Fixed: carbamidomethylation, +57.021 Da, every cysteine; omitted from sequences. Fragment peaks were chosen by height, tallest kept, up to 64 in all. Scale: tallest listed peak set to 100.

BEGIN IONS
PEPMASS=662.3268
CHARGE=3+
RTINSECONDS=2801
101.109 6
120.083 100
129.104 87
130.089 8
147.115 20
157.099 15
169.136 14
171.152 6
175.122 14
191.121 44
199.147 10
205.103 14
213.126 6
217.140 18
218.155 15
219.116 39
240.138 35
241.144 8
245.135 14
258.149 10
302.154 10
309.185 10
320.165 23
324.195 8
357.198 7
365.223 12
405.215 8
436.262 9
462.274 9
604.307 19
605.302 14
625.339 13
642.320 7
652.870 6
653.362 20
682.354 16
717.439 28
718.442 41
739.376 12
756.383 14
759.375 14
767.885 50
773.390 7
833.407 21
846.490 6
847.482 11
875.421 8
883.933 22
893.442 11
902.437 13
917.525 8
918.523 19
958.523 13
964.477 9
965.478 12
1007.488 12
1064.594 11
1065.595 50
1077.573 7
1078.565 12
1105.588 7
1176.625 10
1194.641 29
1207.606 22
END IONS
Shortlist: {"FATMGNGVSLNHMYSVTR": 0.99}
Modified residues: none | Calculated monoisotopic mass: 1983.9295 Da | Error: +14.6 ppm | Protein's organism: Carnobacterium divergens | Neutral mass: 1983.959 Da | Peptide ends: one end was not made by the enzyme | Stretches of unproven order: F1-A2, G7-V8, S9-L10, S15-T17
Peak assignments: 120.083 = imm(F); 129.104 = GV-CO internal; 767.885 = y14++; 191.121 = a2; 219.116 = b2; 320.165 = b3; 1207.606 = y10; 883.933 = y16++; 833.407 = y15++; 604.307 = y10++; 682.354 = y12++; 157.099 = GV internal; 756.383 = y6; 759.375 = y14-NH3++; 175.122 = y1; 625.339 = y5; 1007.488 = y8; 739.376 = y13++; 893.442 = y7; 302.154 = b3-H2O; 462.274 = y4

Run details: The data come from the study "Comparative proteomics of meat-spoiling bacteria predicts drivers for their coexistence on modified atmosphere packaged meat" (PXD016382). Experimental condition: material: bacterial cells; medium: meat simulation medium; time: exponential growth phase. Protease: trypsin. Recorded with HCD fragmentation (instrument: Q Exactive HF-X).